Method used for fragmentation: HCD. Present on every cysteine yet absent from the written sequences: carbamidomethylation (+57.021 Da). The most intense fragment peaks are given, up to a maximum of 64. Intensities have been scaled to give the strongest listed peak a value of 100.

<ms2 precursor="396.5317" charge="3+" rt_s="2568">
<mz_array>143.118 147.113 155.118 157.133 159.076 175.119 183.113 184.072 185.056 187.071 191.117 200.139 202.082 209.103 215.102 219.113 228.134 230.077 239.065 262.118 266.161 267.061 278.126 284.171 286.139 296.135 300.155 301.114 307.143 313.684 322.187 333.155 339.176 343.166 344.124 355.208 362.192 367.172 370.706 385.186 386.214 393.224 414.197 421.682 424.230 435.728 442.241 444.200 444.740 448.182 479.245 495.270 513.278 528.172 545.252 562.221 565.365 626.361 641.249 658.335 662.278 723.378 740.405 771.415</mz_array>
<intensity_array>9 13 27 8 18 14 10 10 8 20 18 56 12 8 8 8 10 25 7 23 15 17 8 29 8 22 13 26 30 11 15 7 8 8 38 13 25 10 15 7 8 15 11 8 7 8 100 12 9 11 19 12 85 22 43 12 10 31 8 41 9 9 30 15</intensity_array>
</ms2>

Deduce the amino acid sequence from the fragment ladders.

Neutral precursor mass: 1186.573 Da, from m/z 396.5317 at charge 3+.

With water plus a proton (19.018) as the starting point, the y ladder from the C-terminus reads:
y1 147.113: +128.095 = K
y2 284.171: +137.058 = H
y3 355.208: +71.037 = A
y4 442.241: +87.033 = S
y5 513.278: +71.037 = A
y6 626.361: +113.083 = L/I
y7 740.405: +114.044 = N
Remainder from the last y ion to MH+: 447.18 = unidentified residues

In the b series, reading runs from the N-terminus and begins at a proton (1.007):
b2 230.077: +229.070 = a gap (could be D + N, in either order)
b3 301.114: +71.037 = A
b4 448.182: +147.068 = F
b5 562.221: +114.039 = N

Result: (229.070 Da)AFNLASAHK, incomplete where a mass is shown. Each L may be isoleucine.

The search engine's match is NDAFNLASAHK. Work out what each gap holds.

- ND: calculated 229.070, observed 229.070
Calculated mass 1186.573 Da; observed 1186.573 Da.

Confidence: confident
Fragment assignments: 147.11 is y(1), 284.17 is y(2), 355.21 is y(3), 442.24 is y(4), 513.28 is y(5), 626.36 is y(6), 313.68 is y(6)^2+, 740.41 is y(7), 370.71 is y(7)^2+, 230.08 is b(2), 301.11 is b(3), 448.18 is b(4), 562.22 is b(5), 266.16 is y(2)-18, 424.23 is y(4)-18, 495.27 is y(5)-18, 723.38 is y(7)-17, 362.19 is y(7)-17^2+, 435.73 is y(8)-17^2+, 202.08 is a(2), 159.08 is int AS, 187.07 is int DA, 191.12 is int AF-28, 200.14 is int NL-28, 209.10 is int AH, 219.11 is int AF, 228.13 is int NL, 262.12 is int FN, 278.13 is int SAH-18, 296.14 is int SAH, 333.16 is int AFN, 367.17 is int ASAH